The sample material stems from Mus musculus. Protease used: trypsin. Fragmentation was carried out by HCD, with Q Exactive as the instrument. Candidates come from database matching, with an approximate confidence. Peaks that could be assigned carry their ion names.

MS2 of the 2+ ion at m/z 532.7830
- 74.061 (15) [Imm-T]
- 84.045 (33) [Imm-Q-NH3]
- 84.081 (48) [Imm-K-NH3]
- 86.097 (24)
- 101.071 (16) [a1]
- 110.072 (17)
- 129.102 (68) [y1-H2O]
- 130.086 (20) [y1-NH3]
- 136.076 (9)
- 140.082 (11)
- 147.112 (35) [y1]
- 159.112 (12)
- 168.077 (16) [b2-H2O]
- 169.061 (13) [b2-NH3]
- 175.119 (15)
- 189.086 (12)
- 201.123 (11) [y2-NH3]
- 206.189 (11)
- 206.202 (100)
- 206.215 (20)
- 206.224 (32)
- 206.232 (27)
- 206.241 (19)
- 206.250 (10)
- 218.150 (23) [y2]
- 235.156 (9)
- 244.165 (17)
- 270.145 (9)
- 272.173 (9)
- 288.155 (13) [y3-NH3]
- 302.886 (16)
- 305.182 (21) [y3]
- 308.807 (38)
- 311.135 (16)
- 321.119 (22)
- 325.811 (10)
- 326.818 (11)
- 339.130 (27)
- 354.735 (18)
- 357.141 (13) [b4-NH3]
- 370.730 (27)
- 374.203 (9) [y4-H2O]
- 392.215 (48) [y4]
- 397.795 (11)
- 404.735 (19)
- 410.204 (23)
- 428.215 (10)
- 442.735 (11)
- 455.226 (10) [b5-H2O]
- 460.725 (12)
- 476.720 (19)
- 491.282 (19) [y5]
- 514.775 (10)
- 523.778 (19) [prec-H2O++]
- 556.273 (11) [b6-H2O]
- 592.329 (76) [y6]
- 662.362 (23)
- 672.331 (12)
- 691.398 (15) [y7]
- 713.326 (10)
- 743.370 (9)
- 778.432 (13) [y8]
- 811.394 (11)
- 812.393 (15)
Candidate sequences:
1. QGTSVTVSSAK - 99%
Modified residues: none; Formula: C43H77N13O18; Calculated monoisotopic mass: 1063.5510 Da; Mass error: +0.5 ppm; Explained intensity: 43%; Cleavages seen: 8 of 10; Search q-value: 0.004; Measured neutral mass: 1063.551 Da; Order taken from the database: Q1-T3